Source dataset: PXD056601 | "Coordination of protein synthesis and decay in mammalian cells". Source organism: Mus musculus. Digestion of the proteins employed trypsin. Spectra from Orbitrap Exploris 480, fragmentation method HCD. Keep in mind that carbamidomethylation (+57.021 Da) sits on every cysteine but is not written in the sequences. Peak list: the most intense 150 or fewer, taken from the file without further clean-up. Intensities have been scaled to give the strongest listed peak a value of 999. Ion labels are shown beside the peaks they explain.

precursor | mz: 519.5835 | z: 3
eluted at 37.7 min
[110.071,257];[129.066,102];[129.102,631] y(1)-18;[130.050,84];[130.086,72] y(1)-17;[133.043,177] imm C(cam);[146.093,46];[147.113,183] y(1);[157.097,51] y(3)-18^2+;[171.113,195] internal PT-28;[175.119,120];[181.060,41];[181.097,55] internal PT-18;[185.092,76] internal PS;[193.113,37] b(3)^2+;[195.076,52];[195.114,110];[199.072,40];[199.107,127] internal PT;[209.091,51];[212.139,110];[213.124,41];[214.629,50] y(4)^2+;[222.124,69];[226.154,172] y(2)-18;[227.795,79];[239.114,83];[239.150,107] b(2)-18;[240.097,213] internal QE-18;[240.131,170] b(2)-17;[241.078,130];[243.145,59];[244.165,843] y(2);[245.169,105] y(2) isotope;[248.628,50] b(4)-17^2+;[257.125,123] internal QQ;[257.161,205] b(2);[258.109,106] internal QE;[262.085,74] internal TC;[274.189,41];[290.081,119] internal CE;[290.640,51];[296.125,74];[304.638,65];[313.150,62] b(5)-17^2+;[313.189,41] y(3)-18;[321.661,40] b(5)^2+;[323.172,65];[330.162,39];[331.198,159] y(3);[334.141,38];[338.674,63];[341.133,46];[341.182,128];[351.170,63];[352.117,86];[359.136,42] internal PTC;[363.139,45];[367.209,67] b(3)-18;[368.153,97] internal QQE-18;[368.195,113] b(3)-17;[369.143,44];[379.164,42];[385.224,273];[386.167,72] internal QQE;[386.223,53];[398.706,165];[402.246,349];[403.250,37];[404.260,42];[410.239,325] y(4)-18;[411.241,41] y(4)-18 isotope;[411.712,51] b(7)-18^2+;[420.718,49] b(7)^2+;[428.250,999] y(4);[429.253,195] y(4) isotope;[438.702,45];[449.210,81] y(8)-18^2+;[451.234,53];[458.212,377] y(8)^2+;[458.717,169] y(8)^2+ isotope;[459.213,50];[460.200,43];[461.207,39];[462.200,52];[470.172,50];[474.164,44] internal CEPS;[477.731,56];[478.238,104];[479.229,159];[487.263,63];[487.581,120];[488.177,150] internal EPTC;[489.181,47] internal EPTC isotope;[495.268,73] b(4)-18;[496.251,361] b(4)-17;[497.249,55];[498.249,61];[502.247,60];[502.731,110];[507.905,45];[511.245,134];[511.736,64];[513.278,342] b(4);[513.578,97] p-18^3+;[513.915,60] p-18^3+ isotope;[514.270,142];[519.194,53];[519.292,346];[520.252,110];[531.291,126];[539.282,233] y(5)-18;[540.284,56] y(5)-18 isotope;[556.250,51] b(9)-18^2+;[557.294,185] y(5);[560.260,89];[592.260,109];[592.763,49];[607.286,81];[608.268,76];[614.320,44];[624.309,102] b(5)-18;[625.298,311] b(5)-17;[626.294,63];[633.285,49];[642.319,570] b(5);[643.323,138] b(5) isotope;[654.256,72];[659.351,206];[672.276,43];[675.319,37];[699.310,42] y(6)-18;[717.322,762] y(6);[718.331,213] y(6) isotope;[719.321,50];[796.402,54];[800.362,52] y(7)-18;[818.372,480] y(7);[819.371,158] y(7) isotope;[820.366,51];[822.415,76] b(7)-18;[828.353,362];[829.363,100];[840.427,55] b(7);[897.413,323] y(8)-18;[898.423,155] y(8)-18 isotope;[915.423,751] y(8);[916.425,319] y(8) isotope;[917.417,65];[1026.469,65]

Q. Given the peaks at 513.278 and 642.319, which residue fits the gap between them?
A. That is a gap of 129.041, so it matches glutamate (E) (residue mass 129.043).

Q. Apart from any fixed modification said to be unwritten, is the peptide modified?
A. No modification to report.

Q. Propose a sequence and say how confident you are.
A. KQQQEPTCEPSPK (prob. 0.99)

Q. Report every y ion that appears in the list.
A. y1, y2, y3, y4, y5, y6, y7 and y8.

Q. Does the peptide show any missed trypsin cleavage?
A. 1; cleavage was missed after K1.

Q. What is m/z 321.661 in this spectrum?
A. Ion b(5)^2+ is the peak at m/z 321.661: the first 5 residues (KQQQE), charge 2+.

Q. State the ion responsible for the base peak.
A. Ion: y(4). m/z: 428.250. Corresponds to the last 4 residues (PSPK), charge 1+.